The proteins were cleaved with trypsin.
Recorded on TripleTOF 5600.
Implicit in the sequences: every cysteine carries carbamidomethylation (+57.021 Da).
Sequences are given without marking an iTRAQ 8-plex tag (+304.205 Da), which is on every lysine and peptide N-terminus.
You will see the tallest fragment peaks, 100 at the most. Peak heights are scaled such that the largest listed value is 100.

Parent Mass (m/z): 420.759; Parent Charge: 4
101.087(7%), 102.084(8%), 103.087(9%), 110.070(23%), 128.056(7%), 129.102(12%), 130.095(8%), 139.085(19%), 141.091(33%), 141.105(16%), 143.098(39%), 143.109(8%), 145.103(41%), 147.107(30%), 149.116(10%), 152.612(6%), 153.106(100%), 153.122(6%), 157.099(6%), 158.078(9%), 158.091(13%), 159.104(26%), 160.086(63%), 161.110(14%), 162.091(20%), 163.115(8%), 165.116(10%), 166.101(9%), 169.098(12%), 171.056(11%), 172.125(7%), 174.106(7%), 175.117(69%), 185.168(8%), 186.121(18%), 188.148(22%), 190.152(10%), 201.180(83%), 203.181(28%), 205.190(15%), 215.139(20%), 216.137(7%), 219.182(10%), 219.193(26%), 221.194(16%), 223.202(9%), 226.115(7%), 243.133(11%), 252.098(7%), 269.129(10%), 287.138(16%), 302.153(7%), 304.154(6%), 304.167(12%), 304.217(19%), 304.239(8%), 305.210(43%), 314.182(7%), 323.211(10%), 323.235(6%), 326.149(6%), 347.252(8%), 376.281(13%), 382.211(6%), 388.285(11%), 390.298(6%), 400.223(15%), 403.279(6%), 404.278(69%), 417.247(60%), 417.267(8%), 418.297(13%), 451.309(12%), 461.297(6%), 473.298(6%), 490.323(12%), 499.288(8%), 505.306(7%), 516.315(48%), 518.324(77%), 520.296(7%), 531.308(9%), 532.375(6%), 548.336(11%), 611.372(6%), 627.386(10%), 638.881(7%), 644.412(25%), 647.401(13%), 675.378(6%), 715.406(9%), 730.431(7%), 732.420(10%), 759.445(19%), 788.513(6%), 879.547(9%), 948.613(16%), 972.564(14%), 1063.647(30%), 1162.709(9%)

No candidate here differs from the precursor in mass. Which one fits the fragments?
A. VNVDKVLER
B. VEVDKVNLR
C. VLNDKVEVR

Option A.

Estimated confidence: high, 99%
What each peak is: 518.324 -> b2, 404.278 -> b1, 175.117 -> y1, 417.247 -> y3, 516.315 -> y4, 1063.647 -> y6, 287.138 -> y2-NH3, 948.613 -> y5, 400.223 -> y3-NH3, 647.401 -> int VDK, 158.091 -> y1-NH3, 376.281 -> a1, 490.323 -> a2, 304.167 -> y2, 732.420 -> b4, 1162.709 -> y7, 499.288 -> y4-NH3, 638.881 -> y8++